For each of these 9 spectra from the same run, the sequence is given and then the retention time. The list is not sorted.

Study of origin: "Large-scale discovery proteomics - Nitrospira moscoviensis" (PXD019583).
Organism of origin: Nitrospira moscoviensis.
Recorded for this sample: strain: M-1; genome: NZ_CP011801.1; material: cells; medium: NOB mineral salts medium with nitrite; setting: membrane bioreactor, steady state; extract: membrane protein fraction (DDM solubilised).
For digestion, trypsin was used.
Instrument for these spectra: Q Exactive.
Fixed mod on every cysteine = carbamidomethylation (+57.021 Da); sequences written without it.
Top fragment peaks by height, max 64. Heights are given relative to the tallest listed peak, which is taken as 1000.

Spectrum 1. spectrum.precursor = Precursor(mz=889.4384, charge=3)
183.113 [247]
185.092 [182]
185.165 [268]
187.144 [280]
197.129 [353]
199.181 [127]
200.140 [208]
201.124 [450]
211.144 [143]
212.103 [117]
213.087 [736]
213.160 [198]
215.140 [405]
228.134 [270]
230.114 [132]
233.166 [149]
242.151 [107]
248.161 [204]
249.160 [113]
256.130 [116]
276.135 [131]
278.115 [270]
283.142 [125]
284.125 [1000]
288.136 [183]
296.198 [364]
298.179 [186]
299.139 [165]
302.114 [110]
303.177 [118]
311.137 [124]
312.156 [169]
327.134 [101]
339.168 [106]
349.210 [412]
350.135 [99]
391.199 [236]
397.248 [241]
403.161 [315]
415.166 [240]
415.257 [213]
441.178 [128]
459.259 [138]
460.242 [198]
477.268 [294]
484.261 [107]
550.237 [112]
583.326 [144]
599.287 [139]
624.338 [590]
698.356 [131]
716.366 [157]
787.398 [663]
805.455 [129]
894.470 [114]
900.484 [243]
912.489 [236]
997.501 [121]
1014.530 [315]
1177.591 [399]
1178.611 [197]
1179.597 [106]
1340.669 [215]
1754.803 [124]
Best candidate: VTITWDPVPDAMYYNLYFQTTK - almost certain, 99%
Identified fragments:
y2: 248.161
y3: 349.210
y4: 477.268
y5: 624.338
y6: 787.398
y7: 900.484
y8: 1014.530
y9: 1177.591
y10: 1340.669
y14: 1754.803
b2: 201.124
b4: 415.257
b6: 716.366
b8: 912.489
y4-H2O: 459.259
y4-NH3: 460.242
y8-NH3: 997.501
b2-H2O: 183.113
b3-H2O: 296.198
b4-H2O: 397.248
b5-H2O: 583.326
b6-H2O: 698.356
b8-H2O: 894.470
int. DP-CO: 185.092
int. TI-CO: 187.144
int. PV: 197.129
int. NL-CO: 200.140
int. QT-H2O: 212.103
int. DP: 213.087
int. TI: 215.140
int. NL: 228.134
int. QT: 230.114
int. FQ: 276.135
int. YN: 278.115
int. PDA: 284.125
int. TW: 288.136
int. YY-CO: 299.139
int. WD: 302.114
int. YF: 311.137
int. DPV: 312.156
int. YY: 327.134
int. YNL: 391.199
int. TWD: 403.161
int. PDAM: 415.166
int. YYN: 441.178
RT (min): 39.4

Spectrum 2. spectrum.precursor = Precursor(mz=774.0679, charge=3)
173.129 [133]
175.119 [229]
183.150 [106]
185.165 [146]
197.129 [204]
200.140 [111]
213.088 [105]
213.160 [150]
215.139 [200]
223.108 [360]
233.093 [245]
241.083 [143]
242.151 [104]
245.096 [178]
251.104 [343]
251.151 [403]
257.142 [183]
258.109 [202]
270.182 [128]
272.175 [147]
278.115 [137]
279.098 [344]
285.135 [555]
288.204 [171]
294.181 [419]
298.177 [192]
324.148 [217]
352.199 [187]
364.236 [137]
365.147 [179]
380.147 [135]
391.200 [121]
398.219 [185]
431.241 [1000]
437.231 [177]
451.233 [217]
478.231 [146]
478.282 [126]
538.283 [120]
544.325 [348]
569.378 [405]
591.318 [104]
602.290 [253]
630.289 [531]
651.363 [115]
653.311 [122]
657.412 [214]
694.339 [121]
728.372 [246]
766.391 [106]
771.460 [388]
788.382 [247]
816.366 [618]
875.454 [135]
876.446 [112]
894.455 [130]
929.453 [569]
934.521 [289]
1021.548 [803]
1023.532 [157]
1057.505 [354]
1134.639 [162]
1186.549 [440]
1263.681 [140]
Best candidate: YDTLHWIQEISYNLLHFK - almost certain, 99%
Identified fragments:
y2: 294.181
y3: 431.241
y4: 544.325
y5: 657.412
y6: 771.460
y7: 934.521
y8: 1021.548
y9: 1134.639
y10: 1263.681
b2: 279.098
b3: 380.147
b5: 630.289
b6: 816.366
b7: 929.453
b8: 1057.505
b9: 1186.549
a2: 251.104
a5: 602.290
int. TL-H2O: 197.129
int. TL: 215.139
int. IQ: 242.151
int. LH: 251.151
int. HF-CO: 257.142
int. QE: 258.109
int. YN: 278.115
int. HF: 285.135
int. HW: 324.148
int. TLH: 352.199
int. LLH: 364.236
int. SYN: 365.147
int. YNL: 391.200
int. LHF: 398.219
int. LHW: 437.231
int. ISYN: 478.231
RT (min): 40.1

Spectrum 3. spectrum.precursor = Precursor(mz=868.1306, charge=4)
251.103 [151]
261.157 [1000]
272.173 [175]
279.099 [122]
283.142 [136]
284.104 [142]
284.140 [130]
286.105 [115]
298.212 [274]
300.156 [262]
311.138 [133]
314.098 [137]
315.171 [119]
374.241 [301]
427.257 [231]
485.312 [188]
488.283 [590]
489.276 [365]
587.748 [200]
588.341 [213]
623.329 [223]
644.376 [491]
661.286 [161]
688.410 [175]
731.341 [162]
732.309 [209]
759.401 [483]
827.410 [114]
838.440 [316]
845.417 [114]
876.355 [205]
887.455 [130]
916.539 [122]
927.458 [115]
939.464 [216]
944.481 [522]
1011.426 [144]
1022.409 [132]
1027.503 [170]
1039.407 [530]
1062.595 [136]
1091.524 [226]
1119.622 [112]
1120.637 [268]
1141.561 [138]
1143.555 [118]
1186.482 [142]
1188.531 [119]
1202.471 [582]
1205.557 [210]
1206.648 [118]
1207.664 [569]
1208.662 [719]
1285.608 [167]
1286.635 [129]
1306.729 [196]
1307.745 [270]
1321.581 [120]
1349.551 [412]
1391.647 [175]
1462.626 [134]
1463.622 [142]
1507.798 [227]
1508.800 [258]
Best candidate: YDQTSHSGYYFIDSEEGVWNM[Oxidation]GQDGVNLGGK - almost certain, 99%
Identified fragments:
y3: 261.157
y4: 374.241
y5: 488.283
y7: 644.376
y8: 759.401
y9: 887.455
y10: 944.481
y11: 1091.524
y12: 1205.557
y13: 1391.647
b2: 279.099
b6: 732.309
b8: 876.355
b9: 1039.407
b10: 1202.471
b11: 1349.551
b12: 1462.626
y10-NH3: 927.458
y12-CH4SO: 1141.561
y12-NH3: 1188.531
a2: 251.103
a9: 1011.426
int. YF: 311.138
b12 isotope: 1463.622
RT (min): 33.8

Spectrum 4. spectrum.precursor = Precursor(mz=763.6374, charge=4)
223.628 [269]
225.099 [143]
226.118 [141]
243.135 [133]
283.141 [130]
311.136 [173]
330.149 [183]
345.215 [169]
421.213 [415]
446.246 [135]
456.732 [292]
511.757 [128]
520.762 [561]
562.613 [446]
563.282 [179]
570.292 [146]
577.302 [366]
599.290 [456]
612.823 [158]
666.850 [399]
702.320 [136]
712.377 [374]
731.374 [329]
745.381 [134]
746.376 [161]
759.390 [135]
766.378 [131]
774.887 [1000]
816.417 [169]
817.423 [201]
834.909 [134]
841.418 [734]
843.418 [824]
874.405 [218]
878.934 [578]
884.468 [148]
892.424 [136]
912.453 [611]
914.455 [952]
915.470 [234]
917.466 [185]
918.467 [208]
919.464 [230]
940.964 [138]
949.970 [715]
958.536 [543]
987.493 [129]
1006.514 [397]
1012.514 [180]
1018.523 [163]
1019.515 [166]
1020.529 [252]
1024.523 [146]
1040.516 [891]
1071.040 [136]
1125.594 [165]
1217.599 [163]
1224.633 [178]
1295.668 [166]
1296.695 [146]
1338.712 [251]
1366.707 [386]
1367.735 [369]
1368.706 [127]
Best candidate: QRNAELEAQLAAAHSEASGLLTASGERDR - highly likely, 95%
Identified fragments:
y3: 446.246
y3++: 223.628
y13++: 666.850
y14++: 731.374
y15++: 774.887
y16++: 843.418
y16+++: 562.613
y17++: 878.934
y18++: 914.455
y19++: 949.970
y20++: 1006.514
b5: 599.290
b6: 712.377
b7: 841.418
b7++: 421.213
b8: 912.453
b8++: 456.732
b9: 1040.516
b9++: 520.762
b10++: 577.302
b11: 1224.633
b11++: 612.823
b12: 1295.668
b13: 1366.707
b20++: 1024.523
y6-NH3: 702.320
y8-NH3: 874.405
y9-NH3: 987.493
y15-NH3++: 766.378
y16-NH3++: 834.909
y19-H2O++: 940.964
b9-H2O++: 511.757
a9: 1012.514
a13: 1338.712
prec-NH3++++: 759.390
int. HS: 225.099
int. EL: 243.135
RT (min): 27.9

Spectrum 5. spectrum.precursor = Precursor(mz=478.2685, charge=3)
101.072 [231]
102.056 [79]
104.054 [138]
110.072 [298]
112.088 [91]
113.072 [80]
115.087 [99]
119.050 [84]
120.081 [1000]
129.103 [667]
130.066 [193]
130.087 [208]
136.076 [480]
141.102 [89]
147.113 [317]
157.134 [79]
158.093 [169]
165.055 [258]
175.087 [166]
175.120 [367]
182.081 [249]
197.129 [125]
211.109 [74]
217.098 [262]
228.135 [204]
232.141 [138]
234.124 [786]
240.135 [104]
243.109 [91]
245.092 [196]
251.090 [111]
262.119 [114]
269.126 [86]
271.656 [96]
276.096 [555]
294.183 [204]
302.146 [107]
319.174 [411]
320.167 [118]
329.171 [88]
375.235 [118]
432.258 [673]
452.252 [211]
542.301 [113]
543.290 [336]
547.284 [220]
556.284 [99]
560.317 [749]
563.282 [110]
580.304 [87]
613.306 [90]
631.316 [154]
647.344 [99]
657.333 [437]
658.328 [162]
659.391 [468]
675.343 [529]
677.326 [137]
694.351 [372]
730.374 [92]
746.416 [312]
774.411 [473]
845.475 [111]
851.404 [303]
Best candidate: NRTTTTVVQLSGR - almost certain, 99%
Identified fragments:
y1: 175.120
y2: 232.141
y3: 319.174
y4: 432.258
y5: 560.317
y6: 659.391
b6: 675.343
b7: 774.411
y1-NH3: 158.093
y3-NH3: 302.146
y5-H2O: 542.301
y5-NH3: 543.290
y5-H2O++: 271.656
b5-H2O: 556.284
b6-H2O: 657.333
b6-H2O++: 329.171
a7: 746.416
imm. Q: 101.072
imm. R-NH3: 112.088
RT (min): 13.1

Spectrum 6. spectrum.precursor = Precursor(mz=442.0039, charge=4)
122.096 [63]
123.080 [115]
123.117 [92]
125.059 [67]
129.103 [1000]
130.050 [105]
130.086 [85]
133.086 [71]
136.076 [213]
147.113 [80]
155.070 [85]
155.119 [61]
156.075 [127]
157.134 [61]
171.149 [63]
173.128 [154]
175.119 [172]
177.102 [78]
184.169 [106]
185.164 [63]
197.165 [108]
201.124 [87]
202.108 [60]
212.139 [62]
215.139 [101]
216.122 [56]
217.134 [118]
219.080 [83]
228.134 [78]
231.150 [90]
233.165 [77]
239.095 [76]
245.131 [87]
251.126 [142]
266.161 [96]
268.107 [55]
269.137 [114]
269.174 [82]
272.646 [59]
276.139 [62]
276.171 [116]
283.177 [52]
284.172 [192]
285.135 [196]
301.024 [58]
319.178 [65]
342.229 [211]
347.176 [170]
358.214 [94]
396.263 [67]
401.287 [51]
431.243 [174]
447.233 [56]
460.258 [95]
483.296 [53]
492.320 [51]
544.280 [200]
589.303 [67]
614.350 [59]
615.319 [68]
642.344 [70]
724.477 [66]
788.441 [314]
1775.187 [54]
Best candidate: KM[Oxidation]ALELFKPFIFHK - almost certain, 99%
Identified fragments:
y1: 147.113
y2: 284.172
y3: 431.243
y3++: 216.122
y6: 788.441
b2: 276.139
b3: 347.176
b4: 460.258
b5: 589.303
y1-H2O: 129.103
y1-NH3: 130.086
y2-H2O: 266.161
b2-CH4SO: 212.139
b3-CH4SO: 283.177
b4-CH4SO: 396.263
a3: 319.178
RT (min): 26.2

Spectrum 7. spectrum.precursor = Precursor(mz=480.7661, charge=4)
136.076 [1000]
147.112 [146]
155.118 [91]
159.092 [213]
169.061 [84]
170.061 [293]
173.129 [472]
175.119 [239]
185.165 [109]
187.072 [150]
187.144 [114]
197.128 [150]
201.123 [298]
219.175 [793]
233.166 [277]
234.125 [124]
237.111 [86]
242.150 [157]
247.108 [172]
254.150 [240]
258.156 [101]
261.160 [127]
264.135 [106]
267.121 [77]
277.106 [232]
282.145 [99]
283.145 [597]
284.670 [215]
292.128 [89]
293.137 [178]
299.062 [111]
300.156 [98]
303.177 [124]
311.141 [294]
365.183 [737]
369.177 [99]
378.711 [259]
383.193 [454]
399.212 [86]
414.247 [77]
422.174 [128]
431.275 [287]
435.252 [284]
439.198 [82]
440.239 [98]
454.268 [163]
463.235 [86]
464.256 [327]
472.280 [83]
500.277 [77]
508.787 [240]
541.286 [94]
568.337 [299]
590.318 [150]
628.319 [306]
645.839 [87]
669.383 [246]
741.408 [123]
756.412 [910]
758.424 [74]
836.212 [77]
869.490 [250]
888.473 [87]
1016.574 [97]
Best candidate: EGLTVLQYFISTHGARK - almost certain, 99%
Identified fragments:
y1: 147.112
y4: 431.275
y5: 568.337
y5++: 284.670
y6: 669.383
y7: 756.412
y7++: 378.711
y8: 869.490
y8++: 435.252
y9: 1016.574
y9++: 508.787
y10++: 590.318
b2: 187.072
b3: 300.156
b5: 500.277
b7: 741.408
y4-NH3: 414.247
y11-NH3++: 645.839
b2-H2O: 169.061
b3-H2O: 282.145
b4-H2O: 383.193
a5: 472.280
int. TV-CO: 173.129
int. TV: 201.123
int. FI-CO: 233.166
int. LQ: 242.150
int. FI: 261.160
int. QY-CO: 264.135
int. YF-CO: 283.145
int. QY: 292.128
int. YF: 311.141
int. QYF: 439.198
imm. Y: 136.076
RT (min): 29.8

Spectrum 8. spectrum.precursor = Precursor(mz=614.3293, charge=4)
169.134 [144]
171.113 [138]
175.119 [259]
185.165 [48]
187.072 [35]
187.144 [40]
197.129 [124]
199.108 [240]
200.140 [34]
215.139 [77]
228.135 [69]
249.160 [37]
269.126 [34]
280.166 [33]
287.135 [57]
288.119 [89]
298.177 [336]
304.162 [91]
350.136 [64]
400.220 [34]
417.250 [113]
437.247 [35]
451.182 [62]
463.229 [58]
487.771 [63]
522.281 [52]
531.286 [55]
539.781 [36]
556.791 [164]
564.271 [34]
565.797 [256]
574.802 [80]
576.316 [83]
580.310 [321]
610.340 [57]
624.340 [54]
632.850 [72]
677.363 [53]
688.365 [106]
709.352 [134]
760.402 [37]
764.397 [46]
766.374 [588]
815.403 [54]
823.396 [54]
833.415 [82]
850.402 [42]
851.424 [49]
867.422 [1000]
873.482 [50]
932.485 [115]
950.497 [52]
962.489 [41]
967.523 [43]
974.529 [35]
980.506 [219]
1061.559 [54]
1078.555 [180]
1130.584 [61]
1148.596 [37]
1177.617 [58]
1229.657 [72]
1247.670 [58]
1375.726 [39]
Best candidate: TPVPVEHLTSSVQVITGEYIER - almost certain, 99%
Identified fragments:
y1: 175.119
y2: 304.162
y3: 417.250
y4: 580.310
y5: 709.352
y6: 766.374
y7: 867.422
y8: 980.506
b2: 199.108
b3: 298.177
b7: 760.402
b8: 873.482
b8++: 437.247
b9: 974.529
b9++: 487.771
b10: 1061.559
b10++: 531.286
b11: 1148.596
b11++: 574.802
b12: 1247.670
b12++: 624.340
b13: 1375.726
b13++: 688.365
y2-NH3: 287.135
y3-NH3: 400.220
y7-NH3: 850.402
y8-H2O: 962.489
b3-H2O: 280.166
b10-H2O++: 522.281
b11-H2O: 1130.584
b11-H2O++: 565.797
b12-H2O: 1229.657
a2: 171.113
int. PV-CO: 169.134
int. GE: 187.072
int. LT-CO: 187.144
int. PV: 197.129
int. VQ-CO: 200.140
int. LT: 215.139
int. VQ: 228.135
int. TGE: 288.119
int. GEY: 350.136
int. TGEY: 451.182
int. PVEH: 463.229
int. PVEHL: 576.316
int. PVEHLT: 677.363
RT (min): 32.8

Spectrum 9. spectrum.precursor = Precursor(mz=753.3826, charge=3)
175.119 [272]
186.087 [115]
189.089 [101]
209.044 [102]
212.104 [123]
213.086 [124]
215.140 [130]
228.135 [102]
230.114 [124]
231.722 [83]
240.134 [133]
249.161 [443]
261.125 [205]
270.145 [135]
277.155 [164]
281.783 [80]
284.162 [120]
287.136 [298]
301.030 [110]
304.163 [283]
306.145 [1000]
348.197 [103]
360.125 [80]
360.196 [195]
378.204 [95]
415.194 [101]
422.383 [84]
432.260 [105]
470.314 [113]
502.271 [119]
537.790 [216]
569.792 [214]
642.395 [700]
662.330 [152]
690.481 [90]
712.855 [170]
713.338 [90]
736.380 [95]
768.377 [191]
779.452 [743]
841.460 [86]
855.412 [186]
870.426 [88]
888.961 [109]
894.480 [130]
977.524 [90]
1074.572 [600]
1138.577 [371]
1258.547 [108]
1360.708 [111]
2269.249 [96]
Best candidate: AAYLTSVQTGQPM[Oxidation]DHPLKER - almost certain, 99%
Identified fragments:
y1: 175.119
y2: 304.163
y3: 432.260
y5: 642.395
y6: 779.452
y7: 894.480
y9: 1138.577
y9++: 569.792
y11++: 662.330
y12++: 712.855
b3: 306.145
y2-NH3: 287.136
y8-CH4SO: 977.524
y9-CH4SO: 1074.572
y9-CH4SO++: 537.790
y12-CH4SO: 1360.708
y13-NH3++: 768.377
b5-H2O: 502.271
int. GQ: 186.087
int. TS: 189.089
int. QT-H2O: 212.104
int. LT: 215.140
int. VQ: 228.135
int. QT: 230.114
int. YL-CO: 249.161
int. YL: 277.155
int. PM[Oxidation]D: 360.125
int. YLT: 378.204
int. QTGQ: 415.194
RT (min): 16.5